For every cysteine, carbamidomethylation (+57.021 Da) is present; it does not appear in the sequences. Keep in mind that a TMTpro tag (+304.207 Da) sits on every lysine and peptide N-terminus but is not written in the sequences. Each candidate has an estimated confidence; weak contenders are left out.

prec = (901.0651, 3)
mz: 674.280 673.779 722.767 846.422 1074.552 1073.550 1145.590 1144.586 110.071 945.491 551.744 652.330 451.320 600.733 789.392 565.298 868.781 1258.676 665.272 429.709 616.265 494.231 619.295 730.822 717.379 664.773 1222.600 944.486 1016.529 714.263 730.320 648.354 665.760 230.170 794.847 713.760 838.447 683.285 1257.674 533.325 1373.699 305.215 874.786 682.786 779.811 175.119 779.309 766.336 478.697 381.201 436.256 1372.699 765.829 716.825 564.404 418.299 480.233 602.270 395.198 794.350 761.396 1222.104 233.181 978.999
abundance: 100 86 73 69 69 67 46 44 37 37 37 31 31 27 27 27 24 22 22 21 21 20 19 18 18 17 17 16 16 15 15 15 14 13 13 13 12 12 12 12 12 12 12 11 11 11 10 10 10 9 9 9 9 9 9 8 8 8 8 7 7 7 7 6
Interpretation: MESHS(ph)EDEDLAGAVGGLGWNSR
Reliability: 0.95
Calculated monoisotopic mass: 2700.1812 Da; Precursor error: -2.8 ppm; Explained intensity: 76%; Cleavages seen: 15 of 21; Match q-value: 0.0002; Source protein: Protein HEXIM2 (HEXIM2, Q96MH2); Stretches of unproven order: E6-D7, G15-L17, G18-S21
Peak identities:
- 175.119: y1
- 619.295: y5
- 846.422: y8
- 945.491: y9
- 1016.529: y10
- 1073.550: y11
- 1144.586: y12
- 1257.674: y13
- 1372.699: y14
- 436.256: b1
- 565.298: b2
- 652.330: b3
- 789.392: b4
- 395.198: b4^2+
- 478.697: b5^2+
- 600.733: b7^2+
- 722.767: b9^2+
- 779.309: b10^2+
- 602.270: y5-NH3
- 429.709: b5-H3PO4^2+
- 494.231: b6-H3PO4^2+
- 551.744: b7-H3PO4^2+
- 616.265: b8-H3PO4^2+
- 673.779: b9-H3PO4^2+
- 713.760: b9-H2O^2+
- 730.320: b10-H3PO4^2+
- 794.350: b12-H3PO4^2+
- 761.396: a4
- 110.071: immonium H
- 305.215: cleaved tag
- 674.280: b9-H3PO4^2+ isotope
- 714.263: b9-H2O^2+ isotope
- 730.822: b10-H3PO4^2+ isotope
- 779.811: b10^2+ isotope
- 794.847: b12-H3PO4^2+ isotope
- 1074.552: y11 isotope
- 1145.590: y12 isotope
- 1373.699: y14 isotope

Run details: Material from Homo sapiens was analysed. The sample: strain: HEC-50B; material: cells; time: 12 days culture; extract: phosphopeptides (Fe-NTA enrichment); mixed conditions: wild type and MAPK14 knockout, 2D monolayer and 3D spheroid; fraction: 3. The digest was prepared with trypsin. Measured on Orbitrap Exploris 480 (HCD).